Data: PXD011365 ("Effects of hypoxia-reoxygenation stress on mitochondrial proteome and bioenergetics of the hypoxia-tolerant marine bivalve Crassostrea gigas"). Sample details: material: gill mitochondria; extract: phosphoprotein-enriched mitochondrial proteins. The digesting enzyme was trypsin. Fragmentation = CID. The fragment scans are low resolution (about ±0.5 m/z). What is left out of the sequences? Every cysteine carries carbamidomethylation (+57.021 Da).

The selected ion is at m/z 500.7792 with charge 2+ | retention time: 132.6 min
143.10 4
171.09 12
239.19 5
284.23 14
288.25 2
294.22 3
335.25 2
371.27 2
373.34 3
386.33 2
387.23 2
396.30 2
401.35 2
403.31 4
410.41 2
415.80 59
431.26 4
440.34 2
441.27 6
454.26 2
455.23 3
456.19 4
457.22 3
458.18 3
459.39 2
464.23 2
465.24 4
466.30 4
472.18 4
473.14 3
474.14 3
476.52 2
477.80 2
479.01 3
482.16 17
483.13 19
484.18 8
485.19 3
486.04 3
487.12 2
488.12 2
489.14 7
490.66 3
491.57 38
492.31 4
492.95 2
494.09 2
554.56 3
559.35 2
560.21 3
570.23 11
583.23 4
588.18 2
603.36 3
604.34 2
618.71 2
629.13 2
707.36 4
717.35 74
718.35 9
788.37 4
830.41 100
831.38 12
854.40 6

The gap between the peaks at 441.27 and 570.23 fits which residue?
Peak-to-peak difference 128.96; matches glutamate (E), residue mass 129.04.

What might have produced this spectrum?
GIIFEFFK
Chance of being right: 99%
Alternative assignments: none

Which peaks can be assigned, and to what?
143.10: a2, 171.09: b2, 284.23: b3, 294.22: y2, 415.80: y6(2+), 431.26: b4, 441.27: y3, 491.57: parent-H2O(2+), 560.21: b5, 570.23: y4, 707.36: b6, 717.35: y5, 718.35: y5+i, 830.41: y6, 831.38: y6+i, 854.40: b7

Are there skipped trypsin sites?
None were missed.

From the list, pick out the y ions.
y2, y3, y4, y5 and y6.

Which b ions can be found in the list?
b2, b3, b4, b5, b6 and b7.